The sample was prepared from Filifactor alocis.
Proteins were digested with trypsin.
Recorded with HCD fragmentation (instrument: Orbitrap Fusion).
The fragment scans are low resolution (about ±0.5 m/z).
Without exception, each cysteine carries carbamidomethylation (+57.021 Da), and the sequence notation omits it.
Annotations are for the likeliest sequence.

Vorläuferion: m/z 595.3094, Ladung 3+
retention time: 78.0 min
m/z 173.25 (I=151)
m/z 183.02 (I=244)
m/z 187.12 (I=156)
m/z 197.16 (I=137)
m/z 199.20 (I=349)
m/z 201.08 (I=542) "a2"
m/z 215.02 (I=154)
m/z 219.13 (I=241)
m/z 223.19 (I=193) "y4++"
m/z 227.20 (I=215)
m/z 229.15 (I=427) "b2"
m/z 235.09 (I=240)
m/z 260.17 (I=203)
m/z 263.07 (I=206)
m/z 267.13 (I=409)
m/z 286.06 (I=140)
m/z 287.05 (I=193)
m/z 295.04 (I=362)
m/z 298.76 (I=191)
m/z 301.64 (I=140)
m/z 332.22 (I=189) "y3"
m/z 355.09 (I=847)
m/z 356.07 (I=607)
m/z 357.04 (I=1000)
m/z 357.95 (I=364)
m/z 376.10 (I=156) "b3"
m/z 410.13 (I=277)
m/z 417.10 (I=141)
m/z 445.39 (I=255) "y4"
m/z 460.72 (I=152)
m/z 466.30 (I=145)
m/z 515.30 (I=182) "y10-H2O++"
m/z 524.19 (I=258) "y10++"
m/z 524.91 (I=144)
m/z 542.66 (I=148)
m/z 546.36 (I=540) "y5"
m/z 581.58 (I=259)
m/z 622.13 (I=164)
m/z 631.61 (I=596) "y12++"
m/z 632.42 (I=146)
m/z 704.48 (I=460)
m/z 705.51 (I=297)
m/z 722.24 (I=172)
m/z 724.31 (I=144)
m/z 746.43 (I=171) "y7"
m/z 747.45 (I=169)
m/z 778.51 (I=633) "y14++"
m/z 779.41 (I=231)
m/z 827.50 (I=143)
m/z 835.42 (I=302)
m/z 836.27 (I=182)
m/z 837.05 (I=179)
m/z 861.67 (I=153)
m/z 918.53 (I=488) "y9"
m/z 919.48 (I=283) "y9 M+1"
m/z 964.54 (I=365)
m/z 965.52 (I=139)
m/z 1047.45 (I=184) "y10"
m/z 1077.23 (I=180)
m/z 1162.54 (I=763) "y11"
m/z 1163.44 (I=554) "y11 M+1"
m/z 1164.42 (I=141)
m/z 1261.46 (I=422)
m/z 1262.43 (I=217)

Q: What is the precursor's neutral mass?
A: With 1.00728 as the proton mass, (m/z − 1.00728) × 3 = 1782.906 Da.

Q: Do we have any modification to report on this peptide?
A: Nope.

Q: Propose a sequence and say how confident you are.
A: IDFFVDEGDSITLGKK (very strong)

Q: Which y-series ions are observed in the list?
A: y3, y4, y5, y7, y9, y10, y11, y12 and y14.

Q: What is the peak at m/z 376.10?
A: For m/z 376.10, the assignment is b3: the first 3 residues (IDF), charge 1+.